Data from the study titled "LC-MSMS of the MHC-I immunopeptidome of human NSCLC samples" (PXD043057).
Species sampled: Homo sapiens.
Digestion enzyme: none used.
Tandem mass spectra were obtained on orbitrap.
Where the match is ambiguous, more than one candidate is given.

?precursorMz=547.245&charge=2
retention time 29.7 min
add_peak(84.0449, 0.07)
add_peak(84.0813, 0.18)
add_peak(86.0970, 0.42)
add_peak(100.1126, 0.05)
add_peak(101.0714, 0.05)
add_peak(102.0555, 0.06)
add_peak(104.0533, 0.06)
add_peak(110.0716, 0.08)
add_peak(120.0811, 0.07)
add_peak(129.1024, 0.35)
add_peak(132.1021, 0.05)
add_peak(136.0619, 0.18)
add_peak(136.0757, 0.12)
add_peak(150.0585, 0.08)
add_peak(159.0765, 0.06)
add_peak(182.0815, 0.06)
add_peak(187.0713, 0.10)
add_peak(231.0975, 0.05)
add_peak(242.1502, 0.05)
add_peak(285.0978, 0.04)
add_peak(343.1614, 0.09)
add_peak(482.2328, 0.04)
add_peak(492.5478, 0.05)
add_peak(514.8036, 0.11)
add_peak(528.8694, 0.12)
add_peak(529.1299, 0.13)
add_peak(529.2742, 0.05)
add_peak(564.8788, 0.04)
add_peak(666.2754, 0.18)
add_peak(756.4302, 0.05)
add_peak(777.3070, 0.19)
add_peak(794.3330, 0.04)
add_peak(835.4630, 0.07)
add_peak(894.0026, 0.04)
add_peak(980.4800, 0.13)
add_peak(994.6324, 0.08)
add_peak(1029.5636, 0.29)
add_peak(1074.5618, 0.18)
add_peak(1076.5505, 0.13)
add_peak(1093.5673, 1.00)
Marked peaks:
  150.0585 y1 +M
  666.2754 y6
  794.3330 y7 +Q
  187.0713 b2 +GE
  777.3070 y7-NH3
  159.0765 a2
  84.0449 imm E-H2O
  84.0813 imm K-NH3
  86.0970 imm L/I
  101.0714 imm Q
  102.0555 imm E
  104.0533 imm M
Sequence: GEIQGDKSEM
Probability: 0.90
Theoretical neutral mass: 1092.4757 Da | Matched intensity: 29% | Bonds covered: 4 of 9 | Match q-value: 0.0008 | From protein: Protein-glutamine gamma-glutamyltransferase 2 (TGM2, P21980) | Protein positions: 321-330 | Taxon: Homo sapiens | Measured neutral mass: 1092.475 Da | Residues the ladder does not order: G1-E2, G5-E9